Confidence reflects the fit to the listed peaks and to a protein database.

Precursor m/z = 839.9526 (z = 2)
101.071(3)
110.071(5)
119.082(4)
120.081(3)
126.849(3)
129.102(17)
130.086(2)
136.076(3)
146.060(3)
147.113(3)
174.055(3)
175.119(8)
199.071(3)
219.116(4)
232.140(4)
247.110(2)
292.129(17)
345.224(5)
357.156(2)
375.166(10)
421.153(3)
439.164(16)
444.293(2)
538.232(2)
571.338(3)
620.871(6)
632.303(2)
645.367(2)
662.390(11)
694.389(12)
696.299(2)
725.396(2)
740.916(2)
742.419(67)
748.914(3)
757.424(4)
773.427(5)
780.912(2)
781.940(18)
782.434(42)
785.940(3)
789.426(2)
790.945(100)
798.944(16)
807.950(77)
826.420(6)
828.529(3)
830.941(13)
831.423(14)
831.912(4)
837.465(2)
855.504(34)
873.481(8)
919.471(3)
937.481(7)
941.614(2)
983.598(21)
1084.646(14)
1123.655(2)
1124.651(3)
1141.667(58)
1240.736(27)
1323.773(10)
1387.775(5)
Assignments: 175.119 [y1 +R]; 232.140 [y2 +G]; 345.224 [y3 +L]; 444.293 [y4 +V]; 645.367 [y6 +NS]; 742.419 [y7 +P]; 855.504 [y8 +L]; 983.598 [y9 +K]; 1084.646 [y10 +T]; 1141.667 [y11 +G]; 571.338 [y11++]; 1240.736 [y12 +V]; 620.871 [y12++]; 1387.775 [y13 +M(ox)]; 694.389 [y13++]; 789.426 [y14++ +W(kyn)]; 292.129 [b2 +TW(kyn)]; 439.164 [b3 +M(ox)]; 538.232 [b4 +V]; 696.299 [b6 +GT]; 937.481 [b8 +KL]; 725.396 [y7-NH3]; 1123.655 [y11-H2O]; 1124.651 [y11-NH3]; 1323.773 [y13-CH4SO]; 662.390 [y13-CH4SO++]; 757.424 [y14-CH4SO++]; 780.912 [y14-NH3++]; 375.166 [b3-CH4SO]; 421.153 [b3-H2O]; 632.303 [b6-CH4SO]; 873.481 [b8-CH4SO]; 919.471 [b8-H2O]; 807.950 [parent-CH4SO++]; 830.941 [parent-H2O++]; 219.116 [int M(ox)V-CO]; 247.110 [int M(ox)V]
Suggested sequence: TW(kyn)M(ox)VGTKLPNSVLGR
Assignment confidence: 90%
Other possibilities: none close
Modified residues: oxidation to kynurenine on W2 and oxidation on M3 | Elemental formula: C73H123N21O22S | Calculated monoisotopic mass: 1677.8872 Da | Matched intensity: 63% | Cleavages seen: 13 of 14 | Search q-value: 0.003 | Protein: EH domain-containing protein 2 (EHD2, Q9NZN4) | Residues: 474-488 | Organism: Homo sapiens | Observed mass: 1677.891 Da

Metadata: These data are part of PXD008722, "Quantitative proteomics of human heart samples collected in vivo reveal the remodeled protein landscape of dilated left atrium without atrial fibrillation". Sample source (organism): Homo sapiens. The sample: material: right atrium biopsy; clinical group: mitral valve regurgitation; fraction: 7. The proteins underwent trypsin digestion. Note that the data were acquired on Q Exactive with HCD fragmentation.